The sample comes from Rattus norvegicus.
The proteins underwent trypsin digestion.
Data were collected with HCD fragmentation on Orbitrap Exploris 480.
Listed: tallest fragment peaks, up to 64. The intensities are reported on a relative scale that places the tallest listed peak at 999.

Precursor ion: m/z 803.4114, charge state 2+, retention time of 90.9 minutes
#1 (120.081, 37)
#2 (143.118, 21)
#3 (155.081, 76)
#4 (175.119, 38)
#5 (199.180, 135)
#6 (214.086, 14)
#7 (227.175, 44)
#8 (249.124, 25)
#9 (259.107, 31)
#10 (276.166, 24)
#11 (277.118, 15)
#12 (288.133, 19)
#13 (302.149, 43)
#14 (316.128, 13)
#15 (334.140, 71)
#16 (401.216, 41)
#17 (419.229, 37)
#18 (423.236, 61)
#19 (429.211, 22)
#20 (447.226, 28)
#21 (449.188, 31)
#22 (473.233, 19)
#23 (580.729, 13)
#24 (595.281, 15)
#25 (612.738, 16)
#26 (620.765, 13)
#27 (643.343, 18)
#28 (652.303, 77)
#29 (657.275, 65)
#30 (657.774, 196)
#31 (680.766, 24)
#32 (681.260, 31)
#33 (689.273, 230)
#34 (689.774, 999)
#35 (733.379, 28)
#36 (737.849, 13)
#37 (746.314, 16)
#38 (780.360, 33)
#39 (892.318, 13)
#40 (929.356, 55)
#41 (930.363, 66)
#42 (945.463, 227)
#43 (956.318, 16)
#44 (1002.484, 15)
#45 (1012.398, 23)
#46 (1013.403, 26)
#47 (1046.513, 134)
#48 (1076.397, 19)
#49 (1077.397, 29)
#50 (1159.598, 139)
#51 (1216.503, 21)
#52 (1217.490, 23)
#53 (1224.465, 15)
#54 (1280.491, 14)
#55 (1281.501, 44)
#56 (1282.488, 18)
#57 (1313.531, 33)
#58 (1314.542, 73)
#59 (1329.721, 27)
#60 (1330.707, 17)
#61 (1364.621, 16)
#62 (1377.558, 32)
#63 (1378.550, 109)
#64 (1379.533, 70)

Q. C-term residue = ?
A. Arginine (R).

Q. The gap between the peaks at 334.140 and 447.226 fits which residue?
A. Between the peaks lies a gap of 113.086, matching leucine or isoleucine (L/I), for which the residue mass is 113.084.

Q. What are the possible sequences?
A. EFGILTPDNLTETR - 99%

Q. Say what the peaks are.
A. 120.081 is immonium F, 175.119 is y1, 249.124 is a2, 259.107 is b2-H2O, 276.166 is y2, 277.118 is b2, 316.128 is b3-H2O, 334.140 is b3, 419.229 is a4, 429.211 is b4-H2O, 447.226 is b4, 473.233 is y8++, 643.343 is b6-H2O, 733.379 is y6, 945.463 is y8, 1046.513 is y9, 1159.598 is y10, 1329.721 is y12

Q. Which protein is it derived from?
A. Ac2-233 (Igtp, Q7TPJ1), residues 1341 to 1354 (shared; other genes: 1).

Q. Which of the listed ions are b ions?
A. b2, b3 and b4.

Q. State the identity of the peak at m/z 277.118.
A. m/z 277.118 corresponds to b2, i.e. the first 2 residues (EF), charge 1+.